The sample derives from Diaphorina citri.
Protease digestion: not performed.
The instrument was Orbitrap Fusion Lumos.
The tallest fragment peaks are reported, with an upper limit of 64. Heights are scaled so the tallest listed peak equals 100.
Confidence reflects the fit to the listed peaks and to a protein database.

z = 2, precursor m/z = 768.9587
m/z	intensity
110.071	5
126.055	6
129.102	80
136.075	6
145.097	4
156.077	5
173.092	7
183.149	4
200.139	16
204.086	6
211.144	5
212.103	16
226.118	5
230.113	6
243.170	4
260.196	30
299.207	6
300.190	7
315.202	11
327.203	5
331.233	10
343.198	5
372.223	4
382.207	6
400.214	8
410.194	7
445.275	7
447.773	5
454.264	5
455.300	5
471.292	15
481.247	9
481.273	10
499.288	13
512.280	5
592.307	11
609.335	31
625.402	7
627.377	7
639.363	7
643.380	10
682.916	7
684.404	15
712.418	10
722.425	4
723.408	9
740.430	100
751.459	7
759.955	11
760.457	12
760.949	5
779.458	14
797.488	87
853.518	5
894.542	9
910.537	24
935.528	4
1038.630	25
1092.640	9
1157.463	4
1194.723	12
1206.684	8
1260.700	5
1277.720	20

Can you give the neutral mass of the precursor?
The calculation (m/z − 1.00728) × 2 returns 1535.903 Da.

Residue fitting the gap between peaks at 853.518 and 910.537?
Observed 57.019, residue mass 57.021, matched to glycine (G).

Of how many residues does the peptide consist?
Its length is 16 residues.

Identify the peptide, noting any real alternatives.
ATGLGVKGLPPTNAKL (almost certain)

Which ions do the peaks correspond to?
145.097 a_2, 173.092 b_2, 183.149 internal LP-CO, 200.139 internal AK, 211.144 internal LP, 212.103 b_3-H2O, 230.113 b_3, 243.170 y_2-NH3, 260.196 y_2, 299.207 internal KGL, 315.202 a_4, 327.203 internal GLGV, 331.233 y_3, 343.198 b_4, 372.223 a_5, 382.207 b_5-H2O, 400.214 b_5, 445.275 y_4, 447.773 b_10++, 471.292 a_6, 481.273 b_6-H2O, 499.288 b_6, 512.280 internal PTNAK, 609.335 internal PPTNAK, 627.377 b_7, 639.363 b_14++, 643.380 y_6, 682.916 y_14++, 684.404 b_8, 722.425 y_7-H2O, 723.408 y_7-NH3, 740.430 y_7, 759.955 parent-H2O++, 760.457 parent-H2O++ isotope, 797.488 b_9, 853.518 y_8, 894.542 b_10, 910.537 y_9, 1038.630 y_10, 1092.640 b_12, 1194.723 y_12, 1206.684 b_13, 1260.700 b_14-NH3, 1277.720 b_14

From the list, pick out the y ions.
y2, y3, y4, y6, y7, y8, y9, y10, y12 and y14.

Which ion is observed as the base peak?
The ion y_7 gives the peak at m/z 740.430; it corresponds to the last 7 residues (PPTNAKL), charge 1+.

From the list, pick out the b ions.
b2, b3, b4, b5, b6, b7, b8, b9, b10, b12, b13 and b14.